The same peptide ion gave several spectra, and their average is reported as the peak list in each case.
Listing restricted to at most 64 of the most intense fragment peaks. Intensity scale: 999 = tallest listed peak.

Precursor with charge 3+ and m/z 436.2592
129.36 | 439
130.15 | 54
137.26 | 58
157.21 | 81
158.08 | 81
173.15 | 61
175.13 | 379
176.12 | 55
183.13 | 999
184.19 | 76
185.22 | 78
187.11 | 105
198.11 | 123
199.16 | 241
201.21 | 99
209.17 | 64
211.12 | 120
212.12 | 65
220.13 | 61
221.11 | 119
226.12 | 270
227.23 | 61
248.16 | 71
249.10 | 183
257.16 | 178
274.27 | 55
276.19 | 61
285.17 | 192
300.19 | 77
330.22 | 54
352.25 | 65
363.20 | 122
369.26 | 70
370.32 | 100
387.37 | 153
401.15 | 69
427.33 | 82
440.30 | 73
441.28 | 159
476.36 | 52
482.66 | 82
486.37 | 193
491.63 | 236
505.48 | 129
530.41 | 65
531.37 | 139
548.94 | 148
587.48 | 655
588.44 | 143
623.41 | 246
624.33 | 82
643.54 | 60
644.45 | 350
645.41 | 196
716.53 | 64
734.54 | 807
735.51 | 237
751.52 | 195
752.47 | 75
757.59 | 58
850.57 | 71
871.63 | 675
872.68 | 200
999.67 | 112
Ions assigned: 157.21 is y1-H2O, 175.13 is y1, 183.13 is a2, 211.12 is b2, 257.16 is y2-NH3, 274.27 is y2, 369.26 is y3-H2O, 370.32 is y3-NH3, 387.37 is y3, 427.33 is y7-H2O^2, 486.37 is y4, 548.94 is y9^2, 587.48 is y5, 588.44 is y5+i, 716.53 is y6-H2O, 734.54 is y6, 735.51 is y6+i, 871.63 is y7, 872.68 is y7+i, 999.67 is y8
Possible peptides:
  PLPQHFTVLVR [confident]
Intensity explained: 51%; Stretches of unproven order: P1-L2

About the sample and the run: Organism: Zea mays. Tandem mass spectra were obtained by HCD. Fragment masses are of low resolution, good to about 0.5 m/z.